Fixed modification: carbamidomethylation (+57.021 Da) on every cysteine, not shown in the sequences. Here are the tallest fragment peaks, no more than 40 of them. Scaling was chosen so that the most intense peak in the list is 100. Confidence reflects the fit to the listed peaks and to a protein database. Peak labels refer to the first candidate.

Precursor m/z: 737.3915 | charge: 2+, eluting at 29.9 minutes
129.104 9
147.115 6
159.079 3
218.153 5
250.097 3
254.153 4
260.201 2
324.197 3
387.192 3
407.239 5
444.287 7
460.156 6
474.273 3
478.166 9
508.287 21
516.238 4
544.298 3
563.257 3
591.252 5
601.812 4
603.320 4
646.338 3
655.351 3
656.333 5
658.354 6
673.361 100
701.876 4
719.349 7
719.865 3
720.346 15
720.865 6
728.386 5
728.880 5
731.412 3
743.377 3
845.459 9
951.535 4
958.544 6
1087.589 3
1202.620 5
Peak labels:
m/z 845.459: y7
m/z 129.104: y1-18
m/z 658.354: y11^2
m/z 958.544: y8
m/z 147.115: y1
m/z 218.153: y2
m/z 728.880: precursor-17^2
m/z 1202.620: y10
m/z 728.386: precursor-18^2
m/z 601.812: y10^2
m/z 603.320: y5
m/z 516.238: b5
m/z 254.153: b3-18
m/z 701.876: y12^2
m/z 159.079: b2
m/z 387.192: b4
m/z 544.298: y9^2
m/z 731.412: y6
m/z 1087.589: y9
m/z 474.273: y4
Putative IDs:
* ASLDEINKEQQAK	99%
Calculated mass: 1472.7471 Da
Precursor error: +14.5 ppm
Explained intensity: 30%
Source protein: 3D domain-containing protein (RAK27_02780, A0AAW9JVB1)
Position in protein: 27-39
Measured neutral mass: 1472.768 Da
Cleavage: one end was not made by the enzyme

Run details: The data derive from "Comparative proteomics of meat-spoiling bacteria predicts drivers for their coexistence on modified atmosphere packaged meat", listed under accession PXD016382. The sample: material: bacterial cells; medium: meat simulation medium; time: exponential growth phase. Digestion: trypsin. Peptides were fragmented with HCD and the spectra were recorded on Q Exactive HF-X.